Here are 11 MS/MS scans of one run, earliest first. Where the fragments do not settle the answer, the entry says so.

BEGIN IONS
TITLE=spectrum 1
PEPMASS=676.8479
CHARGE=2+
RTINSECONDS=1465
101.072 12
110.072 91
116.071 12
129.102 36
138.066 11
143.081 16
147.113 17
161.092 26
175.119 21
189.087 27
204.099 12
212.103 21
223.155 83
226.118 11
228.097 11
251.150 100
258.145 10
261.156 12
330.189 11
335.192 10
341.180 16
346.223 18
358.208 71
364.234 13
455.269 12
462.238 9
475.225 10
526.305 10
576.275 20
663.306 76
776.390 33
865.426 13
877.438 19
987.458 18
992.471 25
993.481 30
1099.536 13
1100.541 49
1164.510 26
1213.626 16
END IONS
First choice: HLIDAENAQPNK via the M+3 peak
Estimated confidence: 0.60
Other possibilities: HLLDAENAQPNK via the M+3 peak, probability 0.25; other, probability 0.15
Peak annotations for the first candidate: imm Q (101.07); imm H (110.07); y1-H2O (129.10); y1 (147.11); internal PN (212.10); a2 (223.16); internal QP (226.12); b2 (251.15); y2 (261.16); y3-NH3 (341.18); b3-H2O (346.22); y3 (358.21); b3 (364.23); b9 (992.47); b9 iso1 (993.48); y10 (1099.54); y10 iso1 (1100.54)

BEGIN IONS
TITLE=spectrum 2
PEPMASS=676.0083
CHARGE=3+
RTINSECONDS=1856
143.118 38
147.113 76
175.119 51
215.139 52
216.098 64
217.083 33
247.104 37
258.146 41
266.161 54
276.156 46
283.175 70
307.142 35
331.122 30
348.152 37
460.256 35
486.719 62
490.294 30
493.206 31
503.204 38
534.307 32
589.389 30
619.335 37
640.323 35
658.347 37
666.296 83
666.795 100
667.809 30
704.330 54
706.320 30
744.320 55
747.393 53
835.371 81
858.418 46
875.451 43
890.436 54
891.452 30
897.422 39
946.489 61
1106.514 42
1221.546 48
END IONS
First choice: HKPILSQDC(+57.02)AQQETIEK via the M+1 peak
Estimated confidence: 0.99
Peak annotations: y1 (147.11); internal TI (215.14); internal SQ (216.10); y2-H2O (258.15); b2 (266.16); y2 (276.16); b8 2+ (460.26); y4 (490.29); b5 (589.39); y5 (619.34); y11-H2O 2+ (666.30); y11-NH3 2+ (666.80); y6 (747.39); y7-NH3 (858.42); y7 (875.45); y8 (946.49); y9 (1106.51); y10 (1221.55)

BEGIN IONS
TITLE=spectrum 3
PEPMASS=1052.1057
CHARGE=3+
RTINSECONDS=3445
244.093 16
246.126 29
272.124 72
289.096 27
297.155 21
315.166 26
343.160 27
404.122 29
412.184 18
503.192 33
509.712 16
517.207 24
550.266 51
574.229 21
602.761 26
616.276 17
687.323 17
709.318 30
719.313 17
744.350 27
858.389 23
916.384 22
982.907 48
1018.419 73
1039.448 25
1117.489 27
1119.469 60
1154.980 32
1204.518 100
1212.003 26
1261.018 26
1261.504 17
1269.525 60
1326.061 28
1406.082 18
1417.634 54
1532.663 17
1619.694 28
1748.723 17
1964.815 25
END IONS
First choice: VDGAC(+57.02)IDNAC(+57.02)ITDESDGGVSVC(+57.02)NGHGSC(+57.02)VK via the M+1 peak
Estimated confidence: 0.99
Peak annotations: internal DGA (244.09); b3 (272.12); internal GAC(+57.02) (289.10); a4 (315.17); b4 (343.16); internal DGAC(+57.02) (404.12); b5 (503.19); y9 2+ (509.71); y5 (550.27); y11 2+ (602.76); b6 (616.28); y6 (687.32); y14 2+ (709.32); y7 (744.35); y8 (858.39); b9 (916.38); y19 2+ (982.91); y9 (1018.42); y20 2+ (1039.45); y10 (1117.49); y21 2+ (1119.47); y22 2+ (1154.98); y11 (1204.52); y23 2+ (1212.00); y24-NH3 2+ (1261.02); y24 2+ (1269.53); y25 2+ (1326.06); y26 2+ (1406.08); y14 (1417.63); y15 (1532.66); y16 (1619.69); y17 (1748.72); y19 (1964.82)

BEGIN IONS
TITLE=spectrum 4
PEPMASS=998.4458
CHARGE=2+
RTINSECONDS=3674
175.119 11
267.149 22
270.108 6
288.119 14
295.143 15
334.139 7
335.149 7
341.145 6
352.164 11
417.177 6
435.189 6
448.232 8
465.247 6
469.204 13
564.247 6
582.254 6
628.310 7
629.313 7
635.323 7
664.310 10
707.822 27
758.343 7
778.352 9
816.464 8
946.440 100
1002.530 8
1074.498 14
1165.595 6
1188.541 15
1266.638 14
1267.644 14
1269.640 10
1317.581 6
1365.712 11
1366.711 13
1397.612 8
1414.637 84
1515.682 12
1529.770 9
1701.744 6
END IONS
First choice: FFGETPENQPANSELC(+57.02)R
Estimated confidence: 0.99
Peak annotations: y1 (175.12); a2 (267.15); internal GET-H2O (270.11); internal GET (288.12); b2 (295.14); internal FGE (334.14); y2 (335.15); internal PEN (341.15); b3 (352.16); internal FGET (435.19); y3 (448.23); internal PENQ (469.20); b5-H2O (564.25); b5 (582.25); y5 (664.31); y12 2+ (707.82); y13 2+ (758.34); y6 (778.35); y8 (946.44); y9 (1074.50); y10 (1188.54); y11 (1317.58); y12-NH3 (1397.61); y12 (1414.64); y13 (1515.68); y15 (1701.74)

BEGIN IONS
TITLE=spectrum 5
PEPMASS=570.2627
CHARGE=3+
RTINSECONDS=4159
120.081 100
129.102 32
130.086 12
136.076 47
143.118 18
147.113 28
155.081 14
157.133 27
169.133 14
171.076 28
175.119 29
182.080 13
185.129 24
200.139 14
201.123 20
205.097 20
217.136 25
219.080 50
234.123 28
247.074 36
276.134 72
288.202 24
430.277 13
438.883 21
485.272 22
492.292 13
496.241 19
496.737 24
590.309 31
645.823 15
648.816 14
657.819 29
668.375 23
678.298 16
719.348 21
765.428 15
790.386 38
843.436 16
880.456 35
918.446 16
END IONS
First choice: DMFPGTESPHVDFTK via the M+1 peak
Estimated confidence: 0.80
Other possibilities: other, probability 0.20
Peak annotations: imm F (120.08); y1-H2O (129.10); y1-NH3 (130.09); y1 (147.11); a2 (219.08); b2 (247.07); y12 3+ (438.88); y12-H2O 2+ (648.82); y12 2+ (657.82); y7 (843.44)

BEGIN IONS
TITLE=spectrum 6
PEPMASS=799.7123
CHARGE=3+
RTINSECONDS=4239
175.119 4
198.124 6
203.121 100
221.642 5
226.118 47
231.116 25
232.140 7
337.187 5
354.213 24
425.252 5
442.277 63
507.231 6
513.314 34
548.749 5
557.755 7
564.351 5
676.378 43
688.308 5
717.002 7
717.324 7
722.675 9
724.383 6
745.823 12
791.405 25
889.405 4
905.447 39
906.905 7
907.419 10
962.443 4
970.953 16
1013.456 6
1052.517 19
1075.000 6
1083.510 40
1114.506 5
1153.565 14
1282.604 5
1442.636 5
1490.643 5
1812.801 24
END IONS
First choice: MVPQKPLC(+57.02)C(+57.02)ETFNDYAPLGR via the M+1 peak
Estimated confidence: 0.99
Peak annotations: y1 (175.12); internal PQ-CO (198.12); a2 (203.12); y4 2+ (221.64); internal PQ (226.12); b2 (231.12); y2 (232.14); internal PQK (354.21); y4-NH3 (425.25); y4 (442.28); y5 (513.31); internal PQKPL (564.35); y6 (676.38); y18 3+ (722.68); internal PQKPLC(+57.02) (724.38); y7 (791.41); y8 (905.45); y15 2+ (906.91); y16-NH3 2+ (962.44); y16 2+ (970.95); y9 (1052.52); y18-NH3 2+ (1075.00); y18 2+ (1083.51); y10 (1153.57); y11 (1282.60); y12 (1442.64); y15 (1812.80)

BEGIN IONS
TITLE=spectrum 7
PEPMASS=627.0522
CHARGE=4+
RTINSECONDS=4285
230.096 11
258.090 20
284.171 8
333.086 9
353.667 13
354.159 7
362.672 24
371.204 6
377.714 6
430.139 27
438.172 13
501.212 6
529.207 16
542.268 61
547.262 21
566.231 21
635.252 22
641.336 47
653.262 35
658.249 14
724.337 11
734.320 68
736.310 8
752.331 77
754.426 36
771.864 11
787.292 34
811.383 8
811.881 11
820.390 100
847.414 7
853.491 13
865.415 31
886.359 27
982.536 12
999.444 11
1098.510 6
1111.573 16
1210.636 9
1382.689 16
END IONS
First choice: DNAHQSVIPC(+57.02)GDVEEVLVGNSHK via the M+1 peak
Estimated confidence: 0.99
Peak annotations: internal PC(+57.02)-CO (230.10); internal PC(+57.02) (258.09); y2 (284.17); internal C(+57.02)GD (333.09); y3 (371.20); y7 2+ (377.71); internal PC(+57.02)GD (430.14); b4 (438.17); internal PC(+57.02)GDV (529.21); y5 (542.27); y15 3+ (547.26); b5 (566.23); b6-H2O (635.25); y6 (641.34); b6 (653.26); internal PC(+57.02)GDVE (658.25); a7 (724.34); b7-H2O (734.32); b7 (752.33); y7 (754.43); y14 2+ (771.86); y15-H2O 2+ (811.38); y15-NH3 2+ (811.88); y15 2+ (820.39); y8 (853.49); b8 (865.42); y9 (982.54); y10 (1111.57); y11 (1210.64); y13 (1382.69)

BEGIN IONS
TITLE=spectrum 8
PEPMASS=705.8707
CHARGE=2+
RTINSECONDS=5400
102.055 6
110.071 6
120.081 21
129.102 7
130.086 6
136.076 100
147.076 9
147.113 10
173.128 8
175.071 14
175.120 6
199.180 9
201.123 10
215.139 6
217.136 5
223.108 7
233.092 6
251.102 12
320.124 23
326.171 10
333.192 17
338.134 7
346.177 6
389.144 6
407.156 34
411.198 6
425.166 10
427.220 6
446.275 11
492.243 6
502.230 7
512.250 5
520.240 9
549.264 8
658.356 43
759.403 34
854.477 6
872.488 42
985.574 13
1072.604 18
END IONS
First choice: SSYSILTPDLWK via the M+1 peak
Estimated confidence: 0.99
Peak annotations: y1-H2O (129.10); y1-NH3 (130.09); imm Y (136.08); a2 (147.08); y1 (147.11); internal SI-CO (173.13); b2 (175.07); internal SI (201.12); internal LT (215.14); internal SY-CO (223.11); internal SY-H2O (233.09); internal SY (251.10); b3-H2O (320.12); internal PDL (326.17); y2 (333.19); b3 (338.13); b4-H2O (407.16); b4 (425.17); internal LTPD (427.22); y3 (446.28); internal PDLW (512.25); b5-H2O (520.24); y5 (658.36); y6 (759.40); y7-H2O (854.48); y7 (872.49); y8 (985.57); y9 (1072.60)

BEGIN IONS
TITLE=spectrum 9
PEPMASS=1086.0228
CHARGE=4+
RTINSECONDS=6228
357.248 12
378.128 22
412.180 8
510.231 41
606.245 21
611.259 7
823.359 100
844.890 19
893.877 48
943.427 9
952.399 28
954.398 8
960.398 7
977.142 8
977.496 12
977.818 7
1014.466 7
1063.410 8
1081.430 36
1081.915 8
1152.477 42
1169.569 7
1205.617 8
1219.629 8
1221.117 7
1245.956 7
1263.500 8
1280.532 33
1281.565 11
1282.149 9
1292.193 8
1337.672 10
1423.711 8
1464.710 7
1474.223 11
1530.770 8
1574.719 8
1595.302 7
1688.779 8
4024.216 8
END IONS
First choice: FDDLDPSQLQNKPVIDIEHELNLGNTLQAEEPTDGYDR via the M+2 peak
Estimated confidence: 0.55
Other possibilities: other, probability 0.45
Peak annotations: b3 (378.13); y7 2+ (412.18); y4 (510.23); b5 (606.25); y7 (823.36); y8 (952.40); y9 (1081.43); y10 (1152.48); y11-NH3 (1263.50); y11 (1280.53); b23 2+ (1337.67); b26-H2O 2+ (1464.71)

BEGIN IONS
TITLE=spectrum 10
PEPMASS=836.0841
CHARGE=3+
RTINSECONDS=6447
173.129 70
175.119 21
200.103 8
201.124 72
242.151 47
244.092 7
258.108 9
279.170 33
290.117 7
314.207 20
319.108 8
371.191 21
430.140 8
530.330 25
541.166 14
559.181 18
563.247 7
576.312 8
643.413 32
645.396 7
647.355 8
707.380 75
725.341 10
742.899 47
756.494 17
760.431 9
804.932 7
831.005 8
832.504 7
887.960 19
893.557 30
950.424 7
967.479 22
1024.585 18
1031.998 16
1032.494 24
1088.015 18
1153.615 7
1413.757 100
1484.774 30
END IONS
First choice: SIIQEC(+57.02)TGMAPYEMHIIELLR via the M+2 peak
Estimated confidence: 0.99
Peak annotations: a2 (173.13); y1 (175.12); b2 (201.12); internal IQ (242.15); internal QE (258.11); internal TGM (290.12); b3 (314.21); internal C(+57.02)TG (319.11); internal IQE (371.19); y4 (530.33); y5 (643.41); y11 2+ (707.38); y12 2+ (742.90); y6 (756.49); y7 (893.56); y16 2+ (967.48); y8 (1024.59); y17 2+ (1032.00); y17 2+ iso1 (1032.49); y11 (1413.76); y12 (1484.77)

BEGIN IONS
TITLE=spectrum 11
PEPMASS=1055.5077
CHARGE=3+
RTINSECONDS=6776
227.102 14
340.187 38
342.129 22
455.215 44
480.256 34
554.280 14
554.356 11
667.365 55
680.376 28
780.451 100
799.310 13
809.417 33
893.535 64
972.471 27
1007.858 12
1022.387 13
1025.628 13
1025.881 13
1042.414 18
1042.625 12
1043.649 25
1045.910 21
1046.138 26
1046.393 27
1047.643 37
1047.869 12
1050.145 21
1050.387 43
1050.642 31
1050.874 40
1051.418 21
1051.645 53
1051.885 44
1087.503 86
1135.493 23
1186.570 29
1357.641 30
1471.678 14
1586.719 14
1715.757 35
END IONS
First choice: LPEIDVLLPEDNVEDNGNVDYESLSFAR via the M+2 peak
Estimated confidence: 0.95
Peak annotations: internal PE (227.10); b3 (340.19); internal PED (342.13); internal PEID (455.22); y4 (480.26); internal PEIDV (554.28); b6 (667.37); y6 (680.38); b7 (780.45); y7 (809.42); b8 (893.54); y8 (972.47); y9 (1087.50); y20 2+ (1135.49); y10 (1186.57); y12 (1357.64); y13 (1471.68); y14 (1586.72); y15 (1715.76)

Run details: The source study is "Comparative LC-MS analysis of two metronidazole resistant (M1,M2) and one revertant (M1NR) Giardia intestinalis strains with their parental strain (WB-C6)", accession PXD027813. The sample derives from Giardia lamblia ATCC 50803. Sample details: material: trophozoite cells; medium: TYI-S-33; strain: WB-C6; genotype: parental, metronidazole sensitive. Proteolysis was carried out with trypsin. How were the spectra acquired? On Q Exactive Plus, using HCD.